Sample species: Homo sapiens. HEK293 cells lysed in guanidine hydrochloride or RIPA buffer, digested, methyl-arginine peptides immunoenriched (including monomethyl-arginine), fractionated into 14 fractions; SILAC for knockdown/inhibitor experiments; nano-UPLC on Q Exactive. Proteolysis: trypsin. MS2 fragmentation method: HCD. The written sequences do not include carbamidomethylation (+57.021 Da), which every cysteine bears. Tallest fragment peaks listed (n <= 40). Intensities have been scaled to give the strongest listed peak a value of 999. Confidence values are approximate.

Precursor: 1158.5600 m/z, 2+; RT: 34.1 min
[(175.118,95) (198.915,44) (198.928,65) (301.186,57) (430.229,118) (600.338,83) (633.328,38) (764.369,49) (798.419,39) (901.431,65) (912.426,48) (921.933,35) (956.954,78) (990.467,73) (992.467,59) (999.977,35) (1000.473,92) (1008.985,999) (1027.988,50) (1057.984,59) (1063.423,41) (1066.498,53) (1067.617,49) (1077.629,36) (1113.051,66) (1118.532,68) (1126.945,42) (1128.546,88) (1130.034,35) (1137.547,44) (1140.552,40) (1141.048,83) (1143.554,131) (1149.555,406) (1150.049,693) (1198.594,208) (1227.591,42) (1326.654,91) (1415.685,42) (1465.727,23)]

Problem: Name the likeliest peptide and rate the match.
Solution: ALDCSSSIRQPSLHMSAAAASR
Conf.: 99%
Alternatives: nothing close

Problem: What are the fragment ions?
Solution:
ion	m/z
y1	175.12
y7	633.33
y8	764.37
y15++	798.42
y9	901.43
b17-H2O++	912.43
b18++	956.95
b9	990.47
b19++	992.47
y19-H2O++	999.98
y19-NH3++	1000.47
y19++	1008.99
b20++	1027.99
y20-NH3++	1057.98
y20++	1066.50
b10	1118.53
prec-H2O++	1149.56
prec-NH3++	1150.05
y12	1198.59
y13	1326.65
b13	1415.69
y14-NH3	1465.73

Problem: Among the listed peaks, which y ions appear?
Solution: y1, y7, y8, y9, y12, y13, y15, y19 and y20.